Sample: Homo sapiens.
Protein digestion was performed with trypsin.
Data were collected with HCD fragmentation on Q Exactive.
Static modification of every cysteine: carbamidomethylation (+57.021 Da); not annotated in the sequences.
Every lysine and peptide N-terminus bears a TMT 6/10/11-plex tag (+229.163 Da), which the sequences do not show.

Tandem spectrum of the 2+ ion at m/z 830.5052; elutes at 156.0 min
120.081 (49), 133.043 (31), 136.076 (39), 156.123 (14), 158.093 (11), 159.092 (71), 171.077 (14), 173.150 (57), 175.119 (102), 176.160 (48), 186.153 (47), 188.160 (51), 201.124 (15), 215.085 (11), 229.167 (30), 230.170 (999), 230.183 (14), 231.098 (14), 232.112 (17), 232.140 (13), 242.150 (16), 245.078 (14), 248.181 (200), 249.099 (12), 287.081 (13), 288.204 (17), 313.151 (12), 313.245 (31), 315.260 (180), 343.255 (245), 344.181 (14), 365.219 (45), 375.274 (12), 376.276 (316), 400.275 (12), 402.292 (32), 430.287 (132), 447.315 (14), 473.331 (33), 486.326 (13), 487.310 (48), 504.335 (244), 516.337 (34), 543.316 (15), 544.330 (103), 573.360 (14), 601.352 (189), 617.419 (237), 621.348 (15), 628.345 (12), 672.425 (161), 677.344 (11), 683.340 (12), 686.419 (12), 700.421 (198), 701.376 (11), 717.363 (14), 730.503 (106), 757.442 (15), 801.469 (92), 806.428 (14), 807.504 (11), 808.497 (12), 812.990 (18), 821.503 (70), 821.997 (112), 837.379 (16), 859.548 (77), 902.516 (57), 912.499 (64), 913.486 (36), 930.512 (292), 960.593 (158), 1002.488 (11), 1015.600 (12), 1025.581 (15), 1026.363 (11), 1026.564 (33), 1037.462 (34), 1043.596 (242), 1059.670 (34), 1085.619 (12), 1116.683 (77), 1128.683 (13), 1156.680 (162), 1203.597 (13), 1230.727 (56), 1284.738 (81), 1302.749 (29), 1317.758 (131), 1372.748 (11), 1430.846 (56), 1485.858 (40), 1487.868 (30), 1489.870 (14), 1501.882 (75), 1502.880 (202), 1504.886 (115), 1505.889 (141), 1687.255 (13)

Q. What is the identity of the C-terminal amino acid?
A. Lysine, symbol K.

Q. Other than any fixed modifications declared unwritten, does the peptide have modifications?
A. No, none.

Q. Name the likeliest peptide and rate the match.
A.
#1 LSNGVTEILQK, 0.99

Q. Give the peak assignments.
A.
201.12 → int. VT
230.17 → tag ion
231.10 → int. TE
242.15 → int. LQ
315.26 → a1
343.26 → b1
344.18 → int. TEI
376.28 → y1
402.29 → a2
430.29 → b2
486.33 → y2-H2O
487.31 → y2-NH3
504.34 → y2
516.34 → a3
544.33 → b3
573.36 → a4
601.35 → b4
617.42 → y3
672.43 → a5
700.42 → b5
730.50 → y4
801.47 → b6
821.50 → p-H2O++
822.00 → p-NH3++
859.55 → y5
902.52 → a7
912.50 → b7-H2O
913.49 → b7-NH3
930.51 → b7
960.59 → y6
1015.60 → a8
1025.58 → b8-H2O
1026.56 → b8-NH3
1043.60 → b8
1059.67 → y7
1116.68 → y8
1128.68 → a9
1156.68 → b9
1230.73 → y9
1284.74 → b10
1317.76 → y10

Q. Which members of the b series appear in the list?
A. b1, b2, b3, b4, b5, b6, b7, b8, b9 and b10.